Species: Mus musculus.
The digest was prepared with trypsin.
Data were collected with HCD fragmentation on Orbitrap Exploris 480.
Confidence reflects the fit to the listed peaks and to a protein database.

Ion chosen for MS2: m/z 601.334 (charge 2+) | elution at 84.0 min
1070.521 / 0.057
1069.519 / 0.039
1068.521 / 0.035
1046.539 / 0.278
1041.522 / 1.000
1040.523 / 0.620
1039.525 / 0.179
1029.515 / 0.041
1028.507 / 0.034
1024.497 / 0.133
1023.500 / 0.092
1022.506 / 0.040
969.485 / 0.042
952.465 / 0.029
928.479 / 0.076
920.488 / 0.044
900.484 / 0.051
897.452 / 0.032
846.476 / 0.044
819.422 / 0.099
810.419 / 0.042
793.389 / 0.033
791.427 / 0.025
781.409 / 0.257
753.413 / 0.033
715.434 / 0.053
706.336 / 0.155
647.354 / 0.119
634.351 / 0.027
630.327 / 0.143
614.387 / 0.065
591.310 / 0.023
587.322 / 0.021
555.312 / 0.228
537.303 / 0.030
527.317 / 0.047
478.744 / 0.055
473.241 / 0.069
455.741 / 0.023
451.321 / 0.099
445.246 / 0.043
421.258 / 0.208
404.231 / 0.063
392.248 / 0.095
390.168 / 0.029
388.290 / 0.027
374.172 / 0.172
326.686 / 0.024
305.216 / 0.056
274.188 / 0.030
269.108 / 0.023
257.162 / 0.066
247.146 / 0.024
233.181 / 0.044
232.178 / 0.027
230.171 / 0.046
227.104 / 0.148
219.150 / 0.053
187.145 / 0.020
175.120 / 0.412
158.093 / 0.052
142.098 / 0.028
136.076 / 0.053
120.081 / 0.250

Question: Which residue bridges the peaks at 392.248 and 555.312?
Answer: Gap of 163.064 observed, consistent with residue mass 163.063 for tyrosine (Y).

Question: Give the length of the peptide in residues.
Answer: The peptide is 7 residues long.

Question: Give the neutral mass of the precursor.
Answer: 1200.653 Da. Working: subtract the proton mass 1.00728 from the m/z, then multiply by 2.

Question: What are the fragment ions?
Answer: y1 +R 175.120; y2 +V 274.188; y3 +F 421.258; y5 +PE 647.354; y6 +Y 810.419; b1 +[TMTpro]-S 392.248; b2 +Y 555.312; b4 +PE 781.409; b5 +F 928.479; y1-NH3 158.093; y2-NH3 257.162; y3-NH3 404.231; y5-NH3 630.327; y6-NH3 793.389; b2-H2O 537.303; b3-H2O 634.351; a2 527.317; a4 753.413; a5 900.484; int PEF 374.172; int YPE 390.168; int PEFV 473.241; F immonium 120.081; Y immonium 136.076; tag ion 305.216

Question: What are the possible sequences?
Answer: [TMTpro]-SYPEFVR (very likely)